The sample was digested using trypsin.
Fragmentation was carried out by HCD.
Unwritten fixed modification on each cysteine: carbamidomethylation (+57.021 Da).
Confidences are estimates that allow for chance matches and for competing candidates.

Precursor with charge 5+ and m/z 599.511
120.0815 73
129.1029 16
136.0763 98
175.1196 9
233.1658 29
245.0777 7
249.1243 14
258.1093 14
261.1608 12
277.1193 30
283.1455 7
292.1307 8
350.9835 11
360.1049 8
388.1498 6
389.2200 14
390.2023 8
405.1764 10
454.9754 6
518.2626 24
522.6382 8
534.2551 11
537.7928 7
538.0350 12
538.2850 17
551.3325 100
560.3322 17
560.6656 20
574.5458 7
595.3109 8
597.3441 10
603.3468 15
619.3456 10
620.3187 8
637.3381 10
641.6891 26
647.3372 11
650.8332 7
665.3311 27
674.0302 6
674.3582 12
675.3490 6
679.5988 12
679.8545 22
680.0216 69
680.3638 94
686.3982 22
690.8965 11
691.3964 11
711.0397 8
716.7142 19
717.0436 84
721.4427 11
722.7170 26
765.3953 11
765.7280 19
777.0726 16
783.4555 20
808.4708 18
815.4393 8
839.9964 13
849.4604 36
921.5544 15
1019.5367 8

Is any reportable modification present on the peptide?
No, none to report.

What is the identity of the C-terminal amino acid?
Arginine, i.e. R.

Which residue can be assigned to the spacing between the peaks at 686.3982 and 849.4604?
Gap 163.0622: tyrosine (Y), residue mass 163.0633.

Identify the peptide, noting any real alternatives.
{"FLQEFYQDDELGKKQFKYGNQLVR": "almost certain, 99%"}

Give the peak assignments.
120.08	immonium F
136.08	immonium Y
175.12	y1
233.17	a2
245.08	int. DE
249.12	int. EF-CO
258.11	int. QE
261.16	b2
277.12	int. EF
292.13	int. YQ
360.10	int. DDE
389.22	b3
405.18	int. QEF
518.26	b4
522.64	y13+++
560.33	y14+++
560.67	y14+++ isotope
603.35	y15+++
637.34	a5
641.69	y16+++
665.33	b5
686.40	y6
690.90	y11++
691.40	y11++ isotope
722.72	y18+++
777.07	y19+++
783.46	y13++
840.00	y14++
849.46	y7
1019.54	y17++

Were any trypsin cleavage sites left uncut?
The number of missed sites is 3: after K13, K14 and K17.

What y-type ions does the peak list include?
y1, y6, y7, y11, y13, y14, y15, y16, y17, y18 and y19.

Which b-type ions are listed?
b2, b3, b4 and b5.

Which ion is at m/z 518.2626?
The peak at m/z 518.2626 is the ion b4, which here means the first 4 residues (FLQE), charge 1+.